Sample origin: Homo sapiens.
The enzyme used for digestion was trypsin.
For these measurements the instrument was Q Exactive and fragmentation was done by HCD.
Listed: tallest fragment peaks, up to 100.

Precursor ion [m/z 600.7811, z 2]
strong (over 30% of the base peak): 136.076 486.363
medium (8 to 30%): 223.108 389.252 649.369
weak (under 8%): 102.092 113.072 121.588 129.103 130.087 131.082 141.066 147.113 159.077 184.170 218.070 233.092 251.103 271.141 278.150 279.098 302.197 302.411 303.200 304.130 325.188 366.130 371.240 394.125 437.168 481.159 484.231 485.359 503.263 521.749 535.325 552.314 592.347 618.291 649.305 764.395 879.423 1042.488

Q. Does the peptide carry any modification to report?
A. Yes, the peptide is modified: a diglycine remnant of ubiquitin on K8.

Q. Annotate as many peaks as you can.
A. 147.113: y1 +K | 389.252: y2 +K(gg) | 552.314: y3 +Y | 649.369: y4 +P | 325.188: y4++ | 764.395: y5 +D | 879.423: y6 +D | 1042.488: y7 +Y | 521.749: y7++ | 159.077: b2 +AS | 437.168: b4 +YD | 129.103: y1-H2O | 130.087: y1-NH3 | 371.240: y2-H2O | 141.066: b2-H2O | 304.130: b3-H2O | 131.082: a2 | 223.108: int(SY-CO) | 233.092: int(SY-H2O) | 251.103: int(SY) | 279.098: int(YD) | 366.130: int(SYD) | 394.125: int(YDD) | 481.159: int(SYDD) | 503.263: int(PYK(gg)) | 618.291: int(DPYK(gg)) | 136.076: imm Y

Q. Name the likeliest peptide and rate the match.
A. ASYDDPYK(gg)K (0.99)

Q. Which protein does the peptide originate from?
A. RNA-binding protein 14 (RBM14, Q96PK6), residues 586 to 594.

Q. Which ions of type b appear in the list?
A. b2 and b4.

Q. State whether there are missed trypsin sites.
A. No, none.